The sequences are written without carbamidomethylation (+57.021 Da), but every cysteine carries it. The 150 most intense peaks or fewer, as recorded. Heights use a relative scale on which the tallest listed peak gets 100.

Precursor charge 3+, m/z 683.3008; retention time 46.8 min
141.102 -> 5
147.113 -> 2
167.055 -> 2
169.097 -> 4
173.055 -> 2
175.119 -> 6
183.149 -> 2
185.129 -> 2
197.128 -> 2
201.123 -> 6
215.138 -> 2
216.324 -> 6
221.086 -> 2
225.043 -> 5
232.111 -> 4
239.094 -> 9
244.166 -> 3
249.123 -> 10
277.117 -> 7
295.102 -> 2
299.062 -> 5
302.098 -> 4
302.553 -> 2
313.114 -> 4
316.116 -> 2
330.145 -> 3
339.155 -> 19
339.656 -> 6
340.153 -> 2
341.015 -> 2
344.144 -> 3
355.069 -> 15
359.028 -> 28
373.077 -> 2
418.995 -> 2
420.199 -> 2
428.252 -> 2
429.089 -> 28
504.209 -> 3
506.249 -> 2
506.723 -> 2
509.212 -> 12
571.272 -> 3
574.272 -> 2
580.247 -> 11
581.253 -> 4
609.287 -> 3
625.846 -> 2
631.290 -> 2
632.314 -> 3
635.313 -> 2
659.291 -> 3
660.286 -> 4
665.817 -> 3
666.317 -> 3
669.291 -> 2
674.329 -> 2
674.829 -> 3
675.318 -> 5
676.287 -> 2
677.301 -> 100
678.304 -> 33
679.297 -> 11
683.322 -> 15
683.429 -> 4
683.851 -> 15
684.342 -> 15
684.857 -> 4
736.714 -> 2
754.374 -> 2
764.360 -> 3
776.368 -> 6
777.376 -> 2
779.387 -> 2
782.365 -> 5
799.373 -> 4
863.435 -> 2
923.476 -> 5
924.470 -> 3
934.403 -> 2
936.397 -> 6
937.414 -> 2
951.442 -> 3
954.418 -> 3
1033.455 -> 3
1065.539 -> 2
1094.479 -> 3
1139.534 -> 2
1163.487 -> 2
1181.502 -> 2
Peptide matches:
- FEGSTFIGDGTCVPASSCR (confident)
Molecular formula: C85H130N24O31S2 | Error: +1.5 ppm | Intensity explained: 47% | Bonds covered: 10 of 18 | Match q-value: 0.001 | From protein: Uncharacterized protein (CAUS1442_LOCUS7953, A0A7R9ZMJ2) | Organism: Craspedostauros australis | Precursor neutral mass: 2046.881 Da | Order not shown by the fragments: F1-E2, G3-F6, G8-D9, G10-T11, S16-C18
Ions assigned:
141.102 → int(PA-CO)
169.097 → int(PA)
173.055 → int(GD)
175.119 → y1
197.128 → int(VP)
249.123 → a2
277.117 → b2
330.145 → y6-H2O(2+)
339.155 → y6(2+)
339.656 → y6(2+) isotope
504.209 → b5-H2O
509.212 → y4
580.247 → y5
581.253 → y5 isotope
659.291 → y6-H2O
669.291 → b6
677.301 → y6
678.304 → y6 isotope
754.374 → a7
764.360 → b7-H2O
776.368 → y7
777.376 → y7 isotope
782.365 → b7
936.397 → y8
954.418 → b9
1094.479 → y10

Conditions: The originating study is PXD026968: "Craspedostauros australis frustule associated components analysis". The specimen is from Craspedostauros australis. Sample details: material: frustule (cell wall) extract. The peptides result from digestion with trypsin. Data were collected on Q Exactive HF.